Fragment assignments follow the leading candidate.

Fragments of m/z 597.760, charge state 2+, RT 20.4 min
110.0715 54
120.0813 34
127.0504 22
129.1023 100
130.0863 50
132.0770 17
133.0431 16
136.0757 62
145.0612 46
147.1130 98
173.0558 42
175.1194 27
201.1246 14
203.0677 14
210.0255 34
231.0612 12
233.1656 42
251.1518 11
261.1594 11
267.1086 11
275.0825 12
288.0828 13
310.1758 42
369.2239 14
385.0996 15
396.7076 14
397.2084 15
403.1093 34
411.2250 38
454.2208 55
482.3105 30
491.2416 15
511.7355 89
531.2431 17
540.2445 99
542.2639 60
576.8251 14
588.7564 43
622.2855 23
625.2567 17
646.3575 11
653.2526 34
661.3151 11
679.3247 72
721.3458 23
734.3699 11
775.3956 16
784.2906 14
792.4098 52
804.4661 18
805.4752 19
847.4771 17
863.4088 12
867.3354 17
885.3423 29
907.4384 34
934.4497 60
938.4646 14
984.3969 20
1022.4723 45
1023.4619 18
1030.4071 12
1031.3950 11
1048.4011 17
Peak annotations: y1 147.1130 | y2 310.1758 | y3 411.2250 | y4 542.2639 | y5 679.3247 | y6 792.4098 | y6++ 396.7076 | y7 907.4384 | y7++ 454.2208 | y8 1022.4723 | y8++ 511.7355 | y9++ 540.2445 | b2 173.0558 | b3 288.0828 | b4 403.1093 | b6 653.2526 | b7 784.2906 | b8 885.3423 | b9 1048.4011 | y1-H2O 129.1023 | y1-NH3 130.0863 | y5-H2O 661.3151 | y9-H2O++ 531.2431 | b4-H2O 385.0996 | b8-H2O 867.3354 | a2 145.0612 | a6 625.2567 | p-H2O++ 588.7564 | internal N[Deamidated]D-CO 203.0677 | internal N[Deamidated]D 231.0612 | internal LH 251.1518 | Imm-H 110.0715 | Imm-Y 136.0757
Rank 1: DGN[Deamidated]DLHMTYK (confident, 99%)
Chemical formula: C50H75N13O19S
Protein match: DnaJ homolog subfamily A member 2 (Dnaja2, Q9QYJ0)
Position in protein: 263-272

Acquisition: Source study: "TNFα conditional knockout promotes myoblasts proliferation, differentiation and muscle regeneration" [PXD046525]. Biological source: Mus musculus. The sample: material: primary myoblasts; genotype: floxed control (Tnf flox); time: 2 days differentiation; extract: cytoplasmic protein fraction. The protease used was trypsin. Instrument: Orbitrap Exploris 480, HCD.